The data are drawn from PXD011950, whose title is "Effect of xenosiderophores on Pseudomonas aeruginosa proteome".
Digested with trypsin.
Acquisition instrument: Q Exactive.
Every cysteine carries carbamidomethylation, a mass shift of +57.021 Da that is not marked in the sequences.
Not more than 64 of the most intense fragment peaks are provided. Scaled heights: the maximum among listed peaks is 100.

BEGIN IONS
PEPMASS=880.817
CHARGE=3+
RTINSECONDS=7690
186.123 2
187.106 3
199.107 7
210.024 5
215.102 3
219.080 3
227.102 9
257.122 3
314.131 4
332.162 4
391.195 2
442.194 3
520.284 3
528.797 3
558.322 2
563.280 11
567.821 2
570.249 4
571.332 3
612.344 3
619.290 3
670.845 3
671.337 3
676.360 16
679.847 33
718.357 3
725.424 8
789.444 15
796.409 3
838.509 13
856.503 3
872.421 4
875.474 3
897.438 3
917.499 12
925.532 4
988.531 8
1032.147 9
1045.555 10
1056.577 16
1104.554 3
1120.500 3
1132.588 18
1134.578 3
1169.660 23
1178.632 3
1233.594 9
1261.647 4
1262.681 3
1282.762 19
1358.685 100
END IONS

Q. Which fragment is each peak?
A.
y13 1358.685
y13++ 679.847
b11 1169.660
b12 1282.762
y11 1132.588
b10 1056.577
y6 676.360
y7 789.444
b8 838.509
y8 917.499
y5 563.280
y10 1045.555
PE internal 227.102
b7 725.424
y9 988.531
PE-CO internal 199.107
ISM internal 332.162
PESGAQ internal 570.249
y12 1261.647
PES internal 314.131
b9 925.532
b10++ 528.797
b6 612.344
PESGA internal 442.194
y13-NH3++ 671.337
y21-NH3++ 1134.578
y13-H2O++ 670.845
QQ internal 257.122
SM internal 219.080
b10-NH3++ 520.284
y3 391.195
GK internal 186.123

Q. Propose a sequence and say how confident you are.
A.
#1 LGKGQQLISMLIPESGAQILTASER (very high, 99%)

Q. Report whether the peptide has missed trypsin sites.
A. Yes, 1: after K3.

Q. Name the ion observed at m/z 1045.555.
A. Identity of m/z 1045.555: y10 - the last 10 residues (GAQILTASER), charge 1+.

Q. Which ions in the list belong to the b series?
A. b6, b7, b8, b9, b10, b11 and b12.